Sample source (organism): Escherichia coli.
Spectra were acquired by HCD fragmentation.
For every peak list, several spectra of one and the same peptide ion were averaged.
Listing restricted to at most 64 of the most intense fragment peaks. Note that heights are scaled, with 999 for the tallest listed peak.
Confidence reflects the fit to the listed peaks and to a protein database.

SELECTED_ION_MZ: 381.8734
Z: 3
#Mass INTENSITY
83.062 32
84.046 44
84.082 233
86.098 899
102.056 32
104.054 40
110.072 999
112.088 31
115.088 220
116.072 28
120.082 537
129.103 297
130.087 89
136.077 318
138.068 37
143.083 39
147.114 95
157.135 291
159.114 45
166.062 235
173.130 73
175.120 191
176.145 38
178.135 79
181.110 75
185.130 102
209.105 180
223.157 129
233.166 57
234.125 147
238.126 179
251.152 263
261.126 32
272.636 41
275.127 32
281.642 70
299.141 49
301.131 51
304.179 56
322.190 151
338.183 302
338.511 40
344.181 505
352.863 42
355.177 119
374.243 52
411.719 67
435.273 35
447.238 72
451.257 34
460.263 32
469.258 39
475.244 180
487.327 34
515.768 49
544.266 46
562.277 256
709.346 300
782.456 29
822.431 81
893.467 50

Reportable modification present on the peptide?
No, none.

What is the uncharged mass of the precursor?
The neutral mass is 1142.598 Da, from (m/z − 1.00728) × 3.

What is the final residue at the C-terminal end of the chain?
Arginine (R)

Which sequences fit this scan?
LHALFSHYR
Posterior probability: 99%
Other possibilities: none

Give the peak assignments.
immonium L/I: 86.098
immonium H: 110.072
immonium R-17: 112.088
immonium F: 120.082
immonium Y: 136.077
int(AL-28): 157.135
y1: 175.120
int(HA-28): 181.110
int(AL): 185.130
int(HA): 209.105
a2: 223.157
y3^2: 238.126
b2: 251.152
y4-18^2: 272.636
y4^2: 281.642
int(HY): 301.131
b3-18: 304.179
b3: 322.190
y2: 338.183
y8^3: 344.181
y5^2: 355.177
y6^2: 411.719
b4: 435.273
y7^2: 447.238
int(HALF): 469.258
y3: 475.244
y8^2: 515.768
y4-18: 544.266
y4: 562.277
y5: 709.346
y6: 822.431
y7: 893.467